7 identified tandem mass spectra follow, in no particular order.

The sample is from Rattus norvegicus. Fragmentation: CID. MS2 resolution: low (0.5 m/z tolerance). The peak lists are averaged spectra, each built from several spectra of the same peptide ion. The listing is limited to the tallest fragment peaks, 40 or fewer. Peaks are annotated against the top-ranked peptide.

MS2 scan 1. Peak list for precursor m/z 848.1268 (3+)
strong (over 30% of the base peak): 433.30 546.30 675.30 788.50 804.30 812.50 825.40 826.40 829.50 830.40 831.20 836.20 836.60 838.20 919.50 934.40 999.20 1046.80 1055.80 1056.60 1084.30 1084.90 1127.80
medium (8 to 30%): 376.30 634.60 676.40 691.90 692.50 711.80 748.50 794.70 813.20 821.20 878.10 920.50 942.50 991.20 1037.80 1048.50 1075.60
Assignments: 376.30 y3, 433.30 y4, 546.30 y5, 675.30 y6, 676.40 y6 13C, 691.90 b12++, 748.50 b13++, 788.50 y7, 812.50 b14++, 825.40 b7, 826.40 b7 13C, 878.10 b15++, 919.50 y8, 920.50 y8 13C, 934.40 b16++, 999.20 b17++, 1037.80 y18++, 1055.80 b18++, 1084.30 b19++, 1127.80 b20++
Candidate: INKIENISTLQQLQMLELGSNR
Conf.: very strong, 99%
Modifications: none

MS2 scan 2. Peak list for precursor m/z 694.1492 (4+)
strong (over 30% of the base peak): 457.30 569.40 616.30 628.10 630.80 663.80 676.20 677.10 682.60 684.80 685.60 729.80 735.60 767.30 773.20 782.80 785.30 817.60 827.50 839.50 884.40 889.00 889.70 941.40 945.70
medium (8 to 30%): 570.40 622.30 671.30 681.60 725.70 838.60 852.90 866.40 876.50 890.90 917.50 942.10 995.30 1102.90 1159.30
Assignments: 457.30 y3, 569.40 b5, 671.30 y5, 782.80 b15++, 785.30 y6, 839.50 b16++, 866.40 y7-H2O, 884.40 y7, 889.00 b17++, 917.50 y16-H2O++, 945.70 b18++, 995.30 b19++, 1102.90 b21++ or y20++, 1159.30 b22++
Candidate: IKDVIPQGAIDELTALVLVNTIYFK
Conf.: strong, 90%
Modifications: none

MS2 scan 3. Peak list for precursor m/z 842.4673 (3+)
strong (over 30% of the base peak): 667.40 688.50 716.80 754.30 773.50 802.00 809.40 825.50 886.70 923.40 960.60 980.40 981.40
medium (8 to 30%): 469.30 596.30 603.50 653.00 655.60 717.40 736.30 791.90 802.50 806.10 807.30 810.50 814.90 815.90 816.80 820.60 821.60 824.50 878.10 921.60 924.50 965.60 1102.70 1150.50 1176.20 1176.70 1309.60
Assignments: 469.30 y3, 596.30 b7, 603.50 b14++, 653.00 b15++, 667.40 b8, 688.50 b16++, 716.80 b17++, 754.30 b9, 773.50 b18++, 802.00 b19++, 809.40 y6, 810.50 y6 13C, 825.50 b10, 886.70 y17++, 923.40 y7, 924.50 y7 13C, 965.60 y19++, 980.40 y8, 981.40 y8 13C, 1102.70 b24++, 1150.50 y10, 1176.20 b25++
Candidate: LVAGALAASAPVIAVAGLGNPDQFFR
Conf.: strong, 90%
Modifications: none

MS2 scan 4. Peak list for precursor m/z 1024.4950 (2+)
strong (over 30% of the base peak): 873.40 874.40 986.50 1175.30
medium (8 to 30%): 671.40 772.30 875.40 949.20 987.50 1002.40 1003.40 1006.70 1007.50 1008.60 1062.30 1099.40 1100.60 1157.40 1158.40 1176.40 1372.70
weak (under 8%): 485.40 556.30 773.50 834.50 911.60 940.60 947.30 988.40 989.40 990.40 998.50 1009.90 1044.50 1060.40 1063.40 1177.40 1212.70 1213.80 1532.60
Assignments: 556.30 y4, 671.40 y5, 772.30 y6, 873.40 y7, 874.40 y7 13C, 911.60 y15++, 949.20 b8, 986.50 y8, 987.50 y8 13C, 1044.50 b9-H2O, 1062.30 b9, 1063.40 b9 13C, 1099.40 y9, 1100.60 y9 13C, 1157.40 b10-H2O, 1175.30 b10, 1176.40 b10 13C, 1212.70 y10, 1213.80 y10 13C, 1372.70 y11, 1532.60 y12
Candidate: ILDSSC[Carbamidomethyl]C[Carbamidomethyl]LLITTDAFYR
Conf.: very strong, 99%
Modifications: carbamidomethylation on C6 and carbamidomethylation on C7

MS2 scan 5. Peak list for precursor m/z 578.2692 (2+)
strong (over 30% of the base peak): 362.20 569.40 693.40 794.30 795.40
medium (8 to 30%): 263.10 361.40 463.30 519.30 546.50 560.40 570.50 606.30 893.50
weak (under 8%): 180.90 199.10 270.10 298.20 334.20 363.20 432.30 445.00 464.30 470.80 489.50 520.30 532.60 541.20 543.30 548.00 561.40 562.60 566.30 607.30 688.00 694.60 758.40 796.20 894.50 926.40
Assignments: 263.10 b2, 334.20 a3, 361.40 y3, 362.20 b3, 363.20 b3 13C, 432.30 y4, 463.30 b4, 464.30 b4 13C, 519.30 y5, 520.30 y5 13C, 569.40 precursor-H2O++, 606.30 y6, 607.30 y6 13C, 693.40 y7, 694.60 y7 13C, 794.30 y8, 893.50 y9, 894.50 y9 13C
Candidate: M[Oxidation]DVTSSSASVR
Conf.: very strong, 99%
Modifications: oxidation on M1

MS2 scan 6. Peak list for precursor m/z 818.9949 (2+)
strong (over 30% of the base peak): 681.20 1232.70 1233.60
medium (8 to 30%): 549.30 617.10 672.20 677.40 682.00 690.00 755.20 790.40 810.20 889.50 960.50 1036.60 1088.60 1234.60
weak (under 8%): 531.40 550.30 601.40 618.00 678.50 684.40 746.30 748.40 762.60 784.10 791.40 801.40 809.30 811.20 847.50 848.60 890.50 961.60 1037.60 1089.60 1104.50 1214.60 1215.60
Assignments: 549.30 y5, 550.30 y5 13C, 601.40 b5, 617.10 y11++, 677.40 y6, 678.50 y6 13C, 681.20 y12++, 748.40 b6, 762.60 y13++, 790.40 y7, 791.40 y7 13C, 810.20 precursor-H2O++, 847.50 b7, 848.60 b7 13C, 889.50 y8, 890.50 y8 13C, 960.50 b8, 961.60 b8 13C, 1036.60 y9, 1037.60 y9 13C, 1088.60 b9, 1089.60 b9 13C, 1214.60 y11-H2O, 1232.70 y11, 1233.60 y11 13C
Candidate: LYKPVFVLKPASFK
Conf.: very strong, 99%
Modifications: none

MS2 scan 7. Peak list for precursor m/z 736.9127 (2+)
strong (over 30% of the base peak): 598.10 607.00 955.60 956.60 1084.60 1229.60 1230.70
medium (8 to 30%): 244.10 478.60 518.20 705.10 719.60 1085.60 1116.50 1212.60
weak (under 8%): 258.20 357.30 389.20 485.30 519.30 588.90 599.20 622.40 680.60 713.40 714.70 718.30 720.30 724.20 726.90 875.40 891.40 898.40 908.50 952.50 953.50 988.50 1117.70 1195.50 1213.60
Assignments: 244.10 y2, 357.30 y3, 389.20 b3, 478.60 y8++, 485.30 y4, 518.20 b4, 519.30 b4 13C, 607.00 y10++, 875.40 b7, 955.60 y8, 956.60 y8 13C, 988.50 b8, 1084.60 y9, 1085.60 y9 13C, 1116.50 b9, 1117.70 b9 13C, 1195.50 y10-NH3, 1212.60 y10, 1213.60 y10 13C, 1229.60 b10, 1230.70 b10 13C
Candidate: LFQEPLM[Oxidation]LQIPK
Conf.: very strong, 99%
Modifications: oxidation on M7